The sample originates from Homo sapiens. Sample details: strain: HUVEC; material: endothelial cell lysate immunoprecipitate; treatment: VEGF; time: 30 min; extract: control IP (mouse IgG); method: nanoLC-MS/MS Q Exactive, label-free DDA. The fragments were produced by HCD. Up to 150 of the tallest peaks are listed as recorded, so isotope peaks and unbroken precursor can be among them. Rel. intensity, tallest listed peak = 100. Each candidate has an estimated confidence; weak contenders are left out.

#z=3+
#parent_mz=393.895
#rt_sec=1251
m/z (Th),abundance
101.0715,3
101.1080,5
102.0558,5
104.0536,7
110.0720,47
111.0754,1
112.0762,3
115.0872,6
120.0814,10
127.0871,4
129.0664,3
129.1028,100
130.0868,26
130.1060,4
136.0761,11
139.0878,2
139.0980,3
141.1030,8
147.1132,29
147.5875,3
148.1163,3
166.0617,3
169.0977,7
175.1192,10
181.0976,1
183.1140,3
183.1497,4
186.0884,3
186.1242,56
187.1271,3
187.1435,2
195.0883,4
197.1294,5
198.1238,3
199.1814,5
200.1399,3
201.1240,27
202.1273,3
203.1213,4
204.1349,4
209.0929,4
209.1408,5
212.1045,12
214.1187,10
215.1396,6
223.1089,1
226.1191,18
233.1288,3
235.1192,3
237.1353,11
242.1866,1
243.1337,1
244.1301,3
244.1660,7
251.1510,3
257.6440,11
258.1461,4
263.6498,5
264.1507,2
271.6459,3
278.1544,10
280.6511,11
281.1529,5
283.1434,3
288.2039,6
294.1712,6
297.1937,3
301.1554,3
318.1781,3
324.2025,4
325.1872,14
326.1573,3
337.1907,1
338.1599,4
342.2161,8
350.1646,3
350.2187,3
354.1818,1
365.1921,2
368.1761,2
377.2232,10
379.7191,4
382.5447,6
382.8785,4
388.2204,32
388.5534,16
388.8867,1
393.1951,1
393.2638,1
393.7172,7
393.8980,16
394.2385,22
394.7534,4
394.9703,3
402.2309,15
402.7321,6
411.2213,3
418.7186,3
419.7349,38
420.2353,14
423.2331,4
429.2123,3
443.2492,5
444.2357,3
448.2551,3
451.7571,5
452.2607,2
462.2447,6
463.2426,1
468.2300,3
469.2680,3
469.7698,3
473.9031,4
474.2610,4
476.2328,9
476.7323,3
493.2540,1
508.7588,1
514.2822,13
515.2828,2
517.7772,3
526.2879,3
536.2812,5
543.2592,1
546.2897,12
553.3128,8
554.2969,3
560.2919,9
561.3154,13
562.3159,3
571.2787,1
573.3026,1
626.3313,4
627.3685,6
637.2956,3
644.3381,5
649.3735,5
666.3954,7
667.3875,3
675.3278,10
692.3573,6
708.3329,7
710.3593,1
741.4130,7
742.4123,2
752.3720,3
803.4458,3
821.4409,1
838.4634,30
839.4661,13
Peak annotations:
129.1028	y1-H2O
186.1242	internal NV-CO
110.0720	immonium H
419.7349	y7++
388.2204	p-NH3+++
838.4634	y7
147.1132	y1
130.0868	y1-NH3
226.1191	b2-NH3
393.8980	p+++
388.5534	p-NH3+++ isotope
402.2309	b7++
325.1872	b3-NH3
420.2353	y7++ isotope
561.3154	internal PNLHV
839.4661	y7 isotope
514.2822	y4
212.1045	internal PN
237.1353	internal HV
257.6440	y4++
214.1187	internal NV
278.1544	y2
377.2232	y3
342.2161	b3
553.3128	b5
741.4130	y6
104.0536	immonium M
666.3954	b6
627.3685	y5
402.7321	b7++ isotope
462.2447	internal PNLH
692.3573	internal PNLHVM
536.2812	b5-NH3
209.1408	internal HV-CO
451.7571	b8++
101.1080	a1
443.2492	b8-NH3++
197.1294	internal VP
649.3735	b6-NH3
130.1060	y1-H2O isotope
324.2025	b3-H2O
258.1461	y4++ isotope
469.2680	y8++
803.4458	b7
350.2187	internal LHV
526.2879	y9++
187.1271	internal NV-CO isotope
469.7698	y8++ isotope
411.2213	y7-NH3++
251.1510	internal LH
517.7772	y9-NH3++
562.3159	internal PNLHV isotope
148.1163	y1 isotope
365.1921	internal NLH
452.2607	b8++ isotope
742.4123	y6 isotope
368.1761	internal HVM
515.2828	y4 isotope
111.0754	immonium H isotope
821.4409	y7-NH3
388.8867	p-NH3+++ 2nd isotope
Shortlist:
* KNVPNLHVMK, 99%
Modified residues: none; Molecular formula: C52H90N16O13S; Share of listed intensity explained: 64%; Observed mass: 1178.663 Da; Order not shown by the fragments: none